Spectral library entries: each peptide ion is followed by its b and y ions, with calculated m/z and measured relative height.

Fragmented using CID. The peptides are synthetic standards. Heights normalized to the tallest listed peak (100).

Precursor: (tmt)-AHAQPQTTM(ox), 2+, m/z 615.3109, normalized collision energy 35
1064.57 [2] [b8]  963.52 [8] [b7]  862.47 [16] [b6]
792.36 [2] [y7]  734.41 [1] [b5]  721.32 [3] [y6]
637.36 [100] [b4]  593.26 [71] [y5]  532.79 [11] [b8^2+]
509.30 [12] [b3]  496.21 [1] [y4]  482.26 [7] [b7^2+]
438.27 [6] [b2]  431.74 [13] [b6^2+]  368.15 [6] [y3]
319.18 [1] [b4^2+]  301.21 [2] [b1]  267.10 [6] [y2]

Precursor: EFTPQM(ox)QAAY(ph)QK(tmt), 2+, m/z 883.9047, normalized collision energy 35
1391.53 [2] [b11]  1263.48 [1] [b10]  1164.53 [4] [y7]
1020.45 [2] [b9]  1017.50 [2] [y6]  949.41 [3] [b8]
889.44 [4] [y5]  819.38 [7] [y11^2+]  818.40 [15] [y4]
750.31 [2] [b6]  747.36 [13] [y3]  745.85 [34] [y10^2+]
695.33 [100] [y9^2+]  646.80 [2] [y8^2+]  582.77 [1] [y7^2+]
504.33 [8] [y2]  475.22 [1] [b4]  376.28 [11] [y1]

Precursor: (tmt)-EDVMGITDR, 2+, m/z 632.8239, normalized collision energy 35
1090.53 [97] [b8]  975.50 [10] [b7]  906.43 [22] [y8]
874.45 [37] [b6]  791.41 [87] [y7]  761.37 [32] [b5]
704.35 [20] [b4]  692.34 [15] [y6]  573.31 [19] [b3]
561.30 [12] [y5]  504.28 [3] [y4]  474.24 [100] [b2]
391.19 [3] [y3]  359.21 [11] [b1]  290.15 [2] [y2]

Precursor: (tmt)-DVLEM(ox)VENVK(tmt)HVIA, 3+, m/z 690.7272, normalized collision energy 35
1061.54 [10] [b7]  1009.64 [10] [y7]  932.50 [10] [b6]
884.99 [20] [b11^2+]  833.43 [25] [b5]  816.46 [100] [b10^2+]
796.52 [25] [y5]  619.38 [10] [y9^2+]  557.35 [20] [b3]
505.32 [10] [y7^2+]  444.27 [5] [b2]  439.27 [10] [y4]
345.20 [5] [b1]

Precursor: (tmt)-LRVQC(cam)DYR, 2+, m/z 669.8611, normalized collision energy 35
1164.60 [2] [b7]  1001.54 [100] [b6]  840.37 [2] [y6]
613.24 [1] [y4]  582.81 [2] [b7^2+]  501.27 [5] [b6^2+]
499.36 [1] [b2]  338.18 [70] [y2]

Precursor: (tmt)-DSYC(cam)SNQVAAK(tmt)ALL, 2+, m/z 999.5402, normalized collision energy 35
1653.88 [9] [y13]  1566.85 [3] [y12]  1403.79 [9] [y11]
1325.60 [13] [b10]  1254.56 [17] [b9]  1243.76 [9] [y10]
1183.53 [22] [b8]  1156.73 [6] [y9]  1084.46 [21] [b7]
1042.68 [5] [y8]  956.40 [8] [b6]  933.99 [97] [b13^2+]
914.62 [11] [y7]  877.45 [76] [b12^2+]  842.36 [100] [b5]
815.56 [23] [y6]  783.93 [1] [y12^2+]  755.32 [8] [b4]
744.52 [13] [y5]  673.48 [11] [y4]  595.29 [6] [b3]
432.23 [5] [b2]  345.20 [8] [b1]

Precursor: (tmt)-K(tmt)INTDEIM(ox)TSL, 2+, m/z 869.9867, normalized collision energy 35
1272.76 [24] [b7]  1159.67 [14] [b6]  1030.63 [28] [b5]
814.56 [7] [b3]  804.44 [41] [b10^2+]  760.92 [52] [b9^2+]
710.40 [100] [b8^2+]  700.51 [7] [b2]  636.88 [66] [b7^2+]
587.43 [10] [b1]  580.30 [45] [y5]  515.82 [66] [b5^2+]
467.22 [7] [y4]

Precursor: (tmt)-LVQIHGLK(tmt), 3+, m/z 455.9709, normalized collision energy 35
683.44 [80] [y4]  570.38 [36] [b3]  546.38 [100] [y3]
512.33 [2] [y7^2+]  495.82 [5] [b7^2+]  489.36 [20] [y2]
442.32 [7] [b2]  439.28 [31] [b6^2+]  410.77 [44] [b5^2+]
398.77 [3] [y5^2+]  376.28 [22] [y1]

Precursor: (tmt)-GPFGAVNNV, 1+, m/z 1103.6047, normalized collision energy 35
986.53 [96] [b8]  872.48 [73] [b7]  817.42 [32] [y8]
758.44 [98] [b6]  659.37 [100] [b5]  588.33 [43] [b4]
531.31 [26] [b3]  384.24 [1] [b2]

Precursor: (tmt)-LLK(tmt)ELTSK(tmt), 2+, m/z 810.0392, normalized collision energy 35
1276.82 [61] [y7]  1243.80 [24] [b7]  1163.74 [61] [y6]
1156.77 [42] [b6]  1055.72 [69] [b5]  942.64 [100] [b4]
813.60 [20] [b3]  677.44 [96] [y4]  638.92 [92] [y7^2+]
622.40 [8] [b7^2+]  582.37 [32] [y6^2+]  578.89 [7] [b6^2+]
564.36 [62] [y3]  528.37 [8] [b5^2+]  471.82 [11] [b4^2+]
463.31 [62] [y2]  456.34 [23] [b2]  376.28 [49] [y1]
343.25 [42] [b1]

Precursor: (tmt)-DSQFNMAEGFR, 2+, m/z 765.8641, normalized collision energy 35
1356.61 [27] [b10]  1209.54 [20] [b9]  1186.53 [88] [y10]
1152.52 [100] [b8]  1099.50 [17] [y9]  1023.48 [45] [b7]
971.44 [30] [y8]  952.44 [37] [b6]  824.37 [20] [y7]
821.40 [36] [b5]  710.33 [14] [y6]  707.36 [20] [b4]
579.29 [12] [y5]  560.29 [28] [b3]  508.25 [7] [y4]
432.23 [11] [b2]  379.21 [55] [y3]  345.20 [40] [b1]
322.19 [1] [y2]

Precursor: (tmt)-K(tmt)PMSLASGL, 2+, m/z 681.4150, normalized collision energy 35
1086.67 [6] [b6]  1015.64 [5] [b5]  902.55 [3] [b4]
815.52 [3] [b3]  775.40 [14] [y8]  615.87 [35] [b8^2+]
587.43 [100] [b1]  543.84 [77] [b6^2+]  508.32 [43] [b5^2+]
451.78 [15] [b4^2+]  276.16 [1] [y3]